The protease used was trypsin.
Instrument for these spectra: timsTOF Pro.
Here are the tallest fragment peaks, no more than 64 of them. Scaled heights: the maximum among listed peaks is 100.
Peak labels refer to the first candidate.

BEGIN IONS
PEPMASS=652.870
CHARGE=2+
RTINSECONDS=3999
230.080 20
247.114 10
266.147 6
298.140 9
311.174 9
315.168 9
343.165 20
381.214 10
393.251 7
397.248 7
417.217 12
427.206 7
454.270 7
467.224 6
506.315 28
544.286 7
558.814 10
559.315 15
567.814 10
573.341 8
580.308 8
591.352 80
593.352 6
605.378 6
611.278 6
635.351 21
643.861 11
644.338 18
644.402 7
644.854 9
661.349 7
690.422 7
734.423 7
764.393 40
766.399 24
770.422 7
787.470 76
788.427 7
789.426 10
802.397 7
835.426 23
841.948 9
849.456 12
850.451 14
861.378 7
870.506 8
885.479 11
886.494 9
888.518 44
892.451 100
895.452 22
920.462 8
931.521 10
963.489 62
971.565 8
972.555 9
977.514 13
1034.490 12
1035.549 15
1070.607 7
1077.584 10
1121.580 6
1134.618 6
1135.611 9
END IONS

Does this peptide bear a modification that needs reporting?
Yes, the peptide is modified: oxidation on M4.

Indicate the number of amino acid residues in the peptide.
The peptide is 12 residues long.

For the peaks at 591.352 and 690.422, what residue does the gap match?
Spacing 99.070 -> valine (V), residue mass 99.068.

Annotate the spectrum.
381.214 -> y3; 591.352 -> y5; 690.422 -> y6; 787.470 -> y7; 888.518 -> y8; 1035.549 -> y9; 1134.618 -> y10; 567.814 -> y10++; 417.217 -> b4; 573.341 -> y5-H2O; 870.506 -> y8-H2O; 558.814 -> y10-H2O++; 643.861 -> parent-H2O++; 1135.611 -> y10 iso1

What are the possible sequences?
AVVM[+15.9949]TPVPLFSK
Confidence: confident, 99%